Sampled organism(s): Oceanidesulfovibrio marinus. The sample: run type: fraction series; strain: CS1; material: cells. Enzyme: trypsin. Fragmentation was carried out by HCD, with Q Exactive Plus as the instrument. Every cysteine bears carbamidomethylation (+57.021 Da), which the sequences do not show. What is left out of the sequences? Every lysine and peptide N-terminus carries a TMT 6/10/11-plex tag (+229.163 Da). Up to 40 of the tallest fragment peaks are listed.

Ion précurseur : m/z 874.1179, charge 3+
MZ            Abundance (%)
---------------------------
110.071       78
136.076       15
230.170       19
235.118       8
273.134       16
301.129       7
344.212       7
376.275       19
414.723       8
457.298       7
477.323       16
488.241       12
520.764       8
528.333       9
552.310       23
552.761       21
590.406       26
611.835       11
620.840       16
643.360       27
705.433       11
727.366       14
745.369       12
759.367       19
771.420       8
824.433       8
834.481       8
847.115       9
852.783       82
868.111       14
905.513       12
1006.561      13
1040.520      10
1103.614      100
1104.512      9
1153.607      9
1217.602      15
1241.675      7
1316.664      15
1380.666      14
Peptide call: NLADQGM[Oxidation]EIYHPTAEDLTK (firm, 99%)
Modifications: oxidation on M7
Calculated monoisotopic mass: 2619.3256 Da
Precursor mass error: +2.4 ppm
Share of listed intensity explained: 87%
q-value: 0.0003
Protein match: C4-dicarboxylate ABC transporter substrate-binding protein (DQK91_02430, A0A6P1ZLW4)
Species: Oceanidesulfovibrio marinus
Observed mass: 2619.332 Da
Peak annotations: H immonium = 110.071; Y immonium = 136.076; cleaved tag = 230.170; int. HP = 235.118; int. YH-CO = 273.134; int. YH = 301.129; b1 = 344.212; y1 = 376.275; b2 = 457.298; y2 = 477.323; b3 = 528.333; y8(2+) = 552.310; y3 = 590.406; y9-H2O(2+) = 611.835; y9(2+) = 620.840; b4 = 643.360; y4 = 705.433; b11(2+) = 759.367; b5 = 771.420; y5 = 834.481; p-CH4SO(3+) = 852.783; p-H2O(3+) = 868.111; y6 = 905.513; y7 = 1006.561; b8-CH4SO = 1040.520; y8 = 1103.614; b8 = 1104.512; b9-CH4SO = 1153.607; b9 = 1217.602; b10-CH4SO = 1316.664; b10 = 1380.666